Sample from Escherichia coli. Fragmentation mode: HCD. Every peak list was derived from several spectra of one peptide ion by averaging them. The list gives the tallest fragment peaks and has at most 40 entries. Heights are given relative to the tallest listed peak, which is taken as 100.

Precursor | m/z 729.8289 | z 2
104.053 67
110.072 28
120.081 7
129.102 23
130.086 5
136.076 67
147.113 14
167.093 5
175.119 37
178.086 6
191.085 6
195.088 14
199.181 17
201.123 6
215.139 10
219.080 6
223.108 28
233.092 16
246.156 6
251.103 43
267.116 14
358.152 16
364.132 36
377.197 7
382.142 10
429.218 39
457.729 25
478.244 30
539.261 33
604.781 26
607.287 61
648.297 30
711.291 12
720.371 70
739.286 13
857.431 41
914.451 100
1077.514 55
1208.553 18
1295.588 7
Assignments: Imm-M = 104.053; Imm-H = 110.072; Imm-Y = 136.076; int. GH-CO = 167.093; y1 = 175.119; int. SM-CO = 191.085; int. GH = 195.088; int. SM = 219.080; a2 = 223.108; b2-H2O = 233.092; y2 = 246.156; b2 = 251.103; int. YGH = 358.152; b3-H2O = 364.132; y3 = 377.197; b3 = 382.142; y7++ = 429.218; y8++ = 457.729; y4 = 478.244; y9++ = 539.261; y10++ = 604.781; y5 = 607.287; y11++ = 648.297; a6 = 711.291; y6 = 720.371; b6 = 739.286; y7 = 857.431; y8 = 914.451; y9 = 1077.514; y10 = 1208.553; y11 = 1295.588
Possible identities:
1) YSMYGHIETMAR | 0.99
Modifications: none
Formula: C63H95N17O19S2
Theoretical neutral mass: 1457.6432 Da
Protein match: NAD(P)H dehydrogenase (quinone) (wrbA, P0A8G6)
Residues: 9-20
Protein's organism: Escherichia coli
Order not fixed by the main ion series: none